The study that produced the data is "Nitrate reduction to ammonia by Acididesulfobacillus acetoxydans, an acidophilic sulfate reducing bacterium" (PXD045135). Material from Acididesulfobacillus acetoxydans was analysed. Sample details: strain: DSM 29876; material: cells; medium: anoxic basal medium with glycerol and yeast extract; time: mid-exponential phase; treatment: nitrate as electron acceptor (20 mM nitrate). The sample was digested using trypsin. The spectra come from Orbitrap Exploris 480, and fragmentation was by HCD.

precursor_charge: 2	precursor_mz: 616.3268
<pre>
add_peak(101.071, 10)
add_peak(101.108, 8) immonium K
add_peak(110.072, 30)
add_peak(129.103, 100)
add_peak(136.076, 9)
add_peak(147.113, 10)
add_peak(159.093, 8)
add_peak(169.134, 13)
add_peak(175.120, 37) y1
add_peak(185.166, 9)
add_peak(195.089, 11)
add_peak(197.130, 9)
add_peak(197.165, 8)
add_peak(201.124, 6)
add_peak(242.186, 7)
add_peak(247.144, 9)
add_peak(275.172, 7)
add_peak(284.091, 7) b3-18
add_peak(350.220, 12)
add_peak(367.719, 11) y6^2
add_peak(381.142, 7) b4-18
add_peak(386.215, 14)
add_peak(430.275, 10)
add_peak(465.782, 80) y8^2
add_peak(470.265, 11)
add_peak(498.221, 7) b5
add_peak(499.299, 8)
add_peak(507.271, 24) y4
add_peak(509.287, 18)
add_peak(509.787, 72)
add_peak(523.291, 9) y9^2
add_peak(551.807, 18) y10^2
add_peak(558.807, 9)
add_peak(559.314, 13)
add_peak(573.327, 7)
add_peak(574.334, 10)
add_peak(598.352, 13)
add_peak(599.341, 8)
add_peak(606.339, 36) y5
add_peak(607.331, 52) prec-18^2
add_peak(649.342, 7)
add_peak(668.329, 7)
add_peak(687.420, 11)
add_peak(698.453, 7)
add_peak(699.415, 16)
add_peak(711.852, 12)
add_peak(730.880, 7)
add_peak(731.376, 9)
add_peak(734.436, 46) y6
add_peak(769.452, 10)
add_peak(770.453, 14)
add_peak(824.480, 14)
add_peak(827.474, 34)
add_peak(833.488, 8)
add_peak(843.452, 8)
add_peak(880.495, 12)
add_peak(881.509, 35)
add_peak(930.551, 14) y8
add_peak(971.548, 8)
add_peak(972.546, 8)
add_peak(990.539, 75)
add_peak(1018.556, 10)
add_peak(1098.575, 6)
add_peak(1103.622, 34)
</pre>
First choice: EGDPVKVFNAR
Conf.: 99%
Mods: none
Molecular formula: C54H86N16O17
Calculated monoisotopic mass: 1230.6357 Da
Precursor mass error: +2.7 ppm
Explained intensity: 31%
Protein match: Dimethyl sulfoxide reductase DmsA (DEACI_1820, A0A8S0XWP5)
Residues the ladder does not order: P4-V5, F8-A10
Another precursor seems to contribute: KLYGATVIPNR, charge 2, m/z 616.36; its peaks: b2 at 242.19 | y3 at 386.22 | y4 at 499.30 | y6 at 699.42 | y7 at 770.45 | y8 at 827.47 | y9 at 990.54 | y10 at 1103.62